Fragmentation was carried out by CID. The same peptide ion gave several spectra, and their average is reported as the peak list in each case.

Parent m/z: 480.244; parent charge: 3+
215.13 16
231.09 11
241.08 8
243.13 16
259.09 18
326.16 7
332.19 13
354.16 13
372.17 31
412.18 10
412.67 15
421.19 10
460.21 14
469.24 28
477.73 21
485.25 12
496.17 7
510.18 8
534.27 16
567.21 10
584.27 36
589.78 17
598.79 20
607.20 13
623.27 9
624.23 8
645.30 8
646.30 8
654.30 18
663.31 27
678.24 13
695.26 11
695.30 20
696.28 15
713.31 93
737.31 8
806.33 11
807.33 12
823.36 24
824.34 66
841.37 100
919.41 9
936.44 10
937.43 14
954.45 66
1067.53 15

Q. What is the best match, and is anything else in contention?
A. IEELLQEDHNAK - very high

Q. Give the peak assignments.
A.
mz,ion
215.13,a2
231.09,int. EE-CO
241.08,int. EE-H2O
243.13,b2
259.09,int. EE
332.19,y3
354.16,b3-H2O
372.17,b3
412.18,y7-H2O²⁺
412.67,y7-NH3²⁺
421.19,y7²⁺
469.24,y4
477.73,y8²⁺
485.25,b4
496.17,int. EDHN
510.18,int. QEDH
534.27,y9²⁺
584.27,y5
589.78,y10-H2O²⁺
598.79,y10²⁺
654.30,y11-H2O²⁺
663.31,y11²⁺
695.30,y6-H2O
696.28,y6-NH3
713.31,y6
823.36,y7-H2O
824.34,y7-NH3
841.37,y7
936.44,y8-H2O
937.43,y8-NH3
954.45,y8
1067.53,y9

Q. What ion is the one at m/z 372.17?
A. That peak, m/z 372.17, is b3: the first 3 residues (IEE), charge 1+.

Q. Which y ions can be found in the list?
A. y3, y4, y5, y6, y7, y8, y9, y10 and y11.

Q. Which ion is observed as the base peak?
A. m/z: 841.37 | Ion: y7 | Description: the last 7 residues (QEDHNAK), charge 1+